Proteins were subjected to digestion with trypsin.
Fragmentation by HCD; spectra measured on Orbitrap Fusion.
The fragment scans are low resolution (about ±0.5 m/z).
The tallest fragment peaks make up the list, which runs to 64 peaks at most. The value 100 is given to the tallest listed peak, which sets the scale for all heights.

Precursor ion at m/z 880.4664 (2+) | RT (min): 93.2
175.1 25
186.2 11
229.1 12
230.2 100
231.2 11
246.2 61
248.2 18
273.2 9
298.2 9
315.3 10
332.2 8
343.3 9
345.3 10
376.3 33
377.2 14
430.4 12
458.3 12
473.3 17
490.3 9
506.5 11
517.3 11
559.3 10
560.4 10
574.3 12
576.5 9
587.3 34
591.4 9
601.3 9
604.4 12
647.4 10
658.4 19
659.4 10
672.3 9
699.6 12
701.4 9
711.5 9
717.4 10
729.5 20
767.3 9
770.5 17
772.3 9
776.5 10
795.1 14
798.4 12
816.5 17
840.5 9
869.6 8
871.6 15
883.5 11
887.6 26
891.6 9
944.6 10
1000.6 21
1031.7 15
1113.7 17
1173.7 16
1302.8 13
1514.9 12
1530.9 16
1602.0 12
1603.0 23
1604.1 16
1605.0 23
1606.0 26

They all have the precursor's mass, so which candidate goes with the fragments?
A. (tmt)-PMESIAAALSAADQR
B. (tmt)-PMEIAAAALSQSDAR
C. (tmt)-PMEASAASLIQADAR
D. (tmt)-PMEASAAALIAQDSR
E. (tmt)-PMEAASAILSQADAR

Final answer: E, (tmt)-PMEAASAILSQADAR. Totals of matched b and y ions: 10 for A, 10 for B, 13 for C, 12 for D and 18 for E.

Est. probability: 0.99
Fragment ions: {"y1": 175.1, "y2": 246.2, "y5": 560.4, "y6": 647.4, "y9": 944.6, "y10": 1031.7, "y12": 1173.7, "y13": 1302.8, "y14^2": 717.4, "b2": 458.3, "b3": 587.3, "b4": 658.4, "b5": 729.5, "b6": 816.5, "b7": 887.6, "b8": 1000.6, "b9": 1113.7, "b13": 1514.9, "y3-H2O": 343.3, "b5-H2O": 711.5, "b6-H2O": 798.4, "b7-H2O": 869.6, "a2": 430.4, "a3": 559.3, "a5": 701.4, "precursor-H2O^2": 871.6, "b4 iso1": 659.4}